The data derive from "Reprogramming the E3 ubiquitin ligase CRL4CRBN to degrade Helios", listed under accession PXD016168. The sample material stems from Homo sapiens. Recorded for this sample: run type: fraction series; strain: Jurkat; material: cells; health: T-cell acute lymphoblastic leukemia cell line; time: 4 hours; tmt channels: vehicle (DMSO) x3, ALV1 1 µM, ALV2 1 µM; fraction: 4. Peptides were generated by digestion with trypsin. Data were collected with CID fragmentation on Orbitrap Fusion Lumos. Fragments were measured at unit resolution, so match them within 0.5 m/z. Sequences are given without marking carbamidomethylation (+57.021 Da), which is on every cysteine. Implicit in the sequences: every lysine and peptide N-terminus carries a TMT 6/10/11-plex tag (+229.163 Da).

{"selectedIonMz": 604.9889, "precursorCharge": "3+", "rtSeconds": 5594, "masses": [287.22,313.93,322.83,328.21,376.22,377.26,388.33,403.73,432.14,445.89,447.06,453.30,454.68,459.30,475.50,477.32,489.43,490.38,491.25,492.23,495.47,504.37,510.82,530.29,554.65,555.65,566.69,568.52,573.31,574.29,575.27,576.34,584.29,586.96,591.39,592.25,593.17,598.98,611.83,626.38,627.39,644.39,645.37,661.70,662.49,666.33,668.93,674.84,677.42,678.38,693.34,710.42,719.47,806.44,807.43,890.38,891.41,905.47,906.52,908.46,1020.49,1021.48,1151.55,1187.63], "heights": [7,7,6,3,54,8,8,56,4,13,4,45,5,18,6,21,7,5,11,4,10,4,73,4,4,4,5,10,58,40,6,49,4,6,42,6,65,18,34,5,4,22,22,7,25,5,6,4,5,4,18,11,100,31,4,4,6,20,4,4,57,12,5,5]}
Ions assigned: 376.22: y1; 477.32: y2; 591.39: y3; 662.49: y4; 908.46: y6; 454.68: y6²⁺; 504.37: y7²⁺; 287.22: b1; 530.29: b3; 693.34: b4; 806.44: b5; 403.73: b5²⁺; 905.47: b6; 453.30: b6²⁺; 1020.49: b7; 510.82: b7²⁺; 1151.55: b8; 576.34: b8²⁺; 611.83: b9²⁺; 668.93: b10²⁺; 719.47: b11²⁺; 459.30: y2-H2O; 573.31: y3-H2O; 644.39: y4-H2O; 891.41: y6-NH3; 445.89: y6-H2O²⁺; 495.47: y7-H2O²⁺; 710.42: b11-H2O²⁺; 598.98: parent-H2O³⁺; 377.26: y1 iso1; 592.25: y3 iso1; 807.43: b5 iso1; 906.52: b6 iso1; 1021.48: b7 iso1
Shortlist: {"GDQYIVDMANTK": 0.99}
Mods: only the fixed ones; Calculated monoisotopic mass: 1811.9493 Da; Error: -2.5 ppm; Intensity explained: 76%; Cleavages seen: 10 of 11; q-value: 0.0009; Protein: WD repeat-containing protein 70 (WDR70, Q9NW82); Location: 269-280; Protein's organism: Homo sapiens